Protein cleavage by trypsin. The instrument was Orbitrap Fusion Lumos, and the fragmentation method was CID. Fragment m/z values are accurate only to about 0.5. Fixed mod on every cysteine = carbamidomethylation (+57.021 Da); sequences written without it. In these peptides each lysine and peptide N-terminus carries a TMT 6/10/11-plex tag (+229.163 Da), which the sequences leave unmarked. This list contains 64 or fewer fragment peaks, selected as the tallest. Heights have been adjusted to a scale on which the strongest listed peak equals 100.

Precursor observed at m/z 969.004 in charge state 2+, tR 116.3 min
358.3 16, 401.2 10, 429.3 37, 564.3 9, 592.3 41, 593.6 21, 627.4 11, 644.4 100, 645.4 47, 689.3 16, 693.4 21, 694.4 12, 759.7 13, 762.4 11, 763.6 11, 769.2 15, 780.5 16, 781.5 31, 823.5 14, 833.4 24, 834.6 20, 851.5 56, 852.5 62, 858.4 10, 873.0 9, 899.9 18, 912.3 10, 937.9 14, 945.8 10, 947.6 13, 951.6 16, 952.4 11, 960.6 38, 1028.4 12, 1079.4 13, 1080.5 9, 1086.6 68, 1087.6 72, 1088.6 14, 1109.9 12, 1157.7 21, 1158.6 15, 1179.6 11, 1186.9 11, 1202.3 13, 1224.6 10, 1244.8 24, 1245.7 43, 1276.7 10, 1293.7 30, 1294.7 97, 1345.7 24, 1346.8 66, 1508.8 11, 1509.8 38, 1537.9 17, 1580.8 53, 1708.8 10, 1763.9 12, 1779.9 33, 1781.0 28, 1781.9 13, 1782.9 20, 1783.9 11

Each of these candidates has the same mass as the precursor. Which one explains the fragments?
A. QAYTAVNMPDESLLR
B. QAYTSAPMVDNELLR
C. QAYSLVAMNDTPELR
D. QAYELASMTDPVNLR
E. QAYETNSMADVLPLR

Choice B, QAYTSAPMVDNELLR. Matched b and y ions per candidate: 9 for A, 17 for B, 5 for C, 8 for D and 5 for E.

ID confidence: very strong, 99%
Ion assignments: b1 358.3; y3 or a2 401.2; b2 429.3; a3 564.3; b3 592.3; y5-NH3 627.4; y5 644.4; y5 M+1 645.4; b4 693.4; b4 M+1 694.4; b5-H2O 762.4; b5 780.5; y14-H2O++ 781.5; a6 823.5; b6-H2O 833.4; b6 851.5; y7 858.4; b8 1079.4; b8 M+1 1080.5; y9 1086.6; y10 1157.7; y10 M+1 1158.6; y11 1244.8; b10-NH3 1276.7; b10 1293.7; y12 1345.7; y13 1508.8